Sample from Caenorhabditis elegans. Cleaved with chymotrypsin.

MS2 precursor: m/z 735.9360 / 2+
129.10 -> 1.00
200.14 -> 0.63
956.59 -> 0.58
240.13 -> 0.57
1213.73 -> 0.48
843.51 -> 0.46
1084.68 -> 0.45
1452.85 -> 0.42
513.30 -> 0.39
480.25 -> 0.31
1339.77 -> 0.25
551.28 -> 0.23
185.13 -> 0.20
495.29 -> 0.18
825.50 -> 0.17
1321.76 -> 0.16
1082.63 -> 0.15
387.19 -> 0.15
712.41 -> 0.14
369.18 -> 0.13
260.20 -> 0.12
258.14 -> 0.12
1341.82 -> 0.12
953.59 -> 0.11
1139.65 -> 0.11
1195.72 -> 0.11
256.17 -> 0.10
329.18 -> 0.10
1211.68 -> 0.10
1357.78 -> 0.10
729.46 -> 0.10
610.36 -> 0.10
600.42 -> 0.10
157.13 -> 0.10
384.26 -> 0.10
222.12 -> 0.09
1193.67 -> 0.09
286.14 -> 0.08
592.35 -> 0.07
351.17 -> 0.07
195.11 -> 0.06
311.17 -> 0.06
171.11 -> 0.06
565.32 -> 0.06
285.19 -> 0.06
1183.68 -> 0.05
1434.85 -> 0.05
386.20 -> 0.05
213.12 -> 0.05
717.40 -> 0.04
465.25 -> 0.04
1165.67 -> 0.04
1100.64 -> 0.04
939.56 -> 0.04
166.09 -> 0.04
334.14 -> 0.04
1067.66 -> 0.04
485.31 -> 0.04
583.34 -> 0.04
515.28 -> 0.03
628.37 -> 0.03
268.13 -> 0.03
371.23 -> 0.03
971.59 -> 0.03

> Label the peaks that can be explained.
[(157.13, "int LA-CO"), (185.13, "int LA"), (200.14, "int AK"), (240.13, "b2-H2O"), (258.14, "b2"), (260.20, "y2"), (369.18, "b3-H2O"), (371.23, "int EKL"), (387.19, "b3"), (515.28, "b4"), (600.42, "y5"), (610.36, "b5-H2O"), (628.37, "b5"), (729.46, "y6"), (825.50, "y7-H2O"), (843.51, "y7"), (939.56, "y8-NH3"), (956.59, "y8"), (1067.66, "y9-NH3"), (1084.68, "y9"), (1183.68, "a10"), (1193.67, "b10-H2O"), (1195.72, "y10-H2O"), (1211.68, "b10"), (1213.73, "y10"), (1321.76, "b11-H2O"), (1339.77, "b11"), (1341.82, "y11")]

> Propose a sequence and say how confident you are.
  EKEKLNERLAKL, secure, 99%

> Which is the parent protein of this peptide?
Chaperonin homolog Hsp-60, mitochondrial (hsp-60, P50140), residues 377 to 388; it is shared, with other genes numbering 1.

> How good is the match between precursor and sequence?
Using the theoretical m/z of 735.9356, one obtains an error of +0.6 ppm.